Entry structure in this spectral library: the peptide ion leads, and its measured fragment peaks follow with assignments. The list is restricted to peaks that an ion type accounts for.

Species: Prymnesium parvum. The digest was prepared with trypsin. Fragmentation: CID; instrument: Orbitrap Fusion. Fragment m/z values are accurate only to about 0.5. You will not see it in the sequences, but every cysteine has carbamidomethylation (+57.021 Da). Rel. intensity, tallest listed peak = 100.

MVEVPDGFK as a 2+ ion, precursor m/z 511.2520
productMz 203.1; intensity 40; ann a2
productMz 231.2; intensity 43; ann b2
productMz 351.2; intensity 3; ann y3
productMz 360.2; intensity 15; ann b3
productMz 459.2; intensity 18; ann b4
productMz 460.3; intensity 3; ann b4 iso1
productMz 502.3; intensity 19; ann prec-18(2+)
productMz 563.3; intensity 29; ann y5
productMz 564.3; intensity 7; ann y5 iso1
productMz 662.4; intensity 18; ann y6
productMz 663.3; intensity 7; ann y6 iso1
productMz 791.4; intensity 100; ann y7
productMz 890.5; intensity 9; ann y8
productMz 891.4; intensity 3; ann y8 iso1
Probability correct: 98%